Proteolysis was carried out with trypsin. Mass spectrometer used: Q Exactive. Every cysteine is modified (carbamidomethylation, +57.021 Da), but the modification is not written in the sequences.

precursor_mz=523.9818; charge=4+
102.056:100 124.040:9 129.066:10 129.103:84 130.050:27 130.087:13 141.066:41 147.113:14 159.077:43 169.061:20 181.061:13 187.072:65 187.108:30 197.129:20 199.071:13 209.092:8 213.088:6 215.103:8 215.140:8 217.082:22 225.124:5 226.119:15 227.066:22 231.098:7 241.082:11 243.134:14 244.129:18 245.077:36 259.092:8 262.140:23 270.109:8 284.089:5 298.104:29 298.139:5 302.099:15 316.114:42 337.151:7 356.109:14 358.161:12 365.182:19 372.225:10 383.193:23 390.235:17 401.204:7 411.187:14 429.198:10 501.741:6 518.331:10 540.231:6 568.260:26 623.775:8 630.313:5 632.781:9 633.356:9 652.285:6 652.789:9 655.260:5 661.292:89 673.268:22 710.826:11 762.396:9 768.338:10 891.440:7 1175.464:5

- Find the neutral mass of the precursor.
  2091.898 Da, i.e. (m/z − 1.00728) × 4.

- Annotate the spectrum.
  147.11: y1 +K, 262.14: y2 +D, 390.24: y3 +K, 518.33: y4 +K, 633.36: y5 +D, 762.40: y6 +E, 891.44: y7 +E, 568.26: y9^2 +DE, 632.78: y10^2 +E, 661.29: y11^2 +G, 710.83: y12^2 +V, 768.34: y13^2 +D, 187.07: b2 +EG, 316.11: b3 +E, 429.20: b4 +I, 673.27: b6 +ED, 129.10: y1-H2O, 130.09: y1-NH3, 244.13: y2-H2O, 372.23: y3-H2O, 187.11: y3-NH3^2, 501.74: y8-H2O^2, 623.78: y10-H2O^2, 652.29: y11-H2O^2, 169.06: b2-H2O, 298.10: b3-H2O, 411.19: b4-H2O, 540.23: b5-H2O, 655.26: b6-H2O, 102.06: a1, 159.08: a2, 401.20: a4, 215.10: DV internal, 215.14: EI-CO internal, 217.08: ED-CO internal, 225.12: EI-H2O internal, 227.07: ED-H2O internal, 231.10: EE-CO internal, 241.08: EE-H2O internal, 243.13: EI internal, 245.08: ED internal, 259.09: EE internal, 284.09: GED-H2O internal, 302.10: GED internal, 358.16: IED internal, 652.79: y11-H2O^2 13C

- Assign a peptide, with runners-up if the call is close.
    EGEIEDVGEDEEEDKKDK (0.99)